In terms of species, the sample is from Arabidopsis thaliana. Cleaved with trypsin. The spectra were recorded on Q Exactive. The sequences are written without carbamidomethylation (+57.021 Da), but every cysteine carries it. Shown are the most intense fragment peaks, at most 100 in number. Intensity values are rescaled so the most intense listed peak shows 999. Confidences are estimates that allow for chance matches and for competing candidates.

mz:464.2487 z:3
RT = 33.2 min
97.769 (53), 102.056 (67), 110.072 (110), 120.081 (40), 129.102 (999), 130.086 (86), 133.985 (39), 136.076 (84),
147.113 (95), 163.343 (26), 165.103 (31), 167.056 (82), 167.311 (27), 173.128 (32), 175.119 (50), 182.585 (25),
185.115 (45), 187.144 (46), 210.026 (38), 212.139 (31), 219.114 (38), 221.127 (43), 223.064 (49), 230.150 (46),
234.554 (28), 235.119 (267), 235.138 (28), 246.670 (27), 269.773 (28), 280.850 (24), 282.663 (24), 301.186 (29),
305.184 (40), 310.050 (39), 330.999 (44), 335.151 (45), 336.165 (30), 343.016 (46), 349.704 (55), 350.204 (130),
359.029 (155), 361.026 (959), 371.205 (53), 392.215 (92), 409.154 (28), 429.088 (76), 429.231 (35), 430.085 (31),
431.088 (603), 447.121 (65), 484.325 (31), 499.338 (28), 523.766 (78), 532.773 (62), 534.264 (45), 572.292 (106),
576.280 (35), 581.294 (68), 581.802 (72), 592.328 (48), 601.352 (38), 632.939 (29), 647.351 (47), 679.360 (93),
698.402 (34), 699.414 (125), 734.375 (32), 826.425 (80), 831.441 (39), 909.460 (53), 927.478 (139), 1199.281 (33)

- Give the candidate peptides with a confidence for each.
  TKPHTFSSISGTK, probability 99%

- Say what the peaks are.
  110.072 = H immonium, 120.081 = F immonium, 129.102 = y1-18, 130.086 = y1-17, 147.113 = y1, 212.139 = b2-18, 230.150 = b2, 305.184 = y3, 392.215 = y4, 523.766 = y10-18(2+), 532.773 = y10(2+), 572.292 = b11(2+), 581.294 = y11(2+), 592.328 = y6, 679.360 = y7, 826.425 = y8, 909.460 = y9-18, 927.478 = y9

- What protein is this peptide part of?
  Prohibitin-3, mitochondrial (PHB3, O04331), residues 76 to 88.